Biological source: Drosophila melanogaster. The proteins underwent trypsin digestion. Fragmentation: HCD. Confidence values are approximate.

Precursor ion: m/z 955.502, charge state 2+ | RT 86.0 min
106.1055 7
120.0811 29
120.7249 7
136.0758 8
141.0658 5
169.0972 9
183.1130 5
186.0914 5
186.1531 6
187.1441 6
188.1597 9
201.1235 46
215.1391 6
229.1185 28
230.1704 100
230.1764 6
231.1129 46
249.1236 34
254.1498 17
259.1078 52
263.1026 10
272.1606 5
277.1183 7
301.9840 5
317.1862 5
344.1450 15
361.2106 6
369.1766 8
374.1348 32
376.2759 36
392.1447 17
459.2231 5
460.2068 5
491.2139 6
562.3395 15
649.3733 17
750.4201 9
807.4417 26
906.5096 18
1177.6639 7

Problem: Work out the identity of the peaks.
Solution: 376.2759 y1 +K(+229.16), 562.3395 y3 +GE, 649.3733 y4 +S, 750.4201 y5 +T, 807.4417 y6 +G, 906.5096 y7 +V, 1177.6639 y10 +GTI, 277.1183 b2 +EF, 392.1447 b3 +D, 259.1078 b2-H2O, 374.1348 b3-H2O, 249.1236 a2, 187.1441 int. TI-CO, 201.1235 int. DL-CO, 215.1391 int. TI, 229.1185 int. DL, 254.1498 int. IGT-H2O, 263.1026 int. FD, 272.1606 int. IGT, 344.1450 int. DLD, 491.2139 int. FDLD, 120.0811 F immonium, 230.1704 cleaved tag

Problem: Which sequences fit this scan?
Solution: EFDLDIGTIVGTSGEK(+229.16) - firm, 99%

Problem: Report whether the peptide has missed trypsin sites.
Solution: The peptide contains none.

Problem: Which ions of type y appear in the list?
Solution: y1, y3, y4, y5, y6, y7 and y10.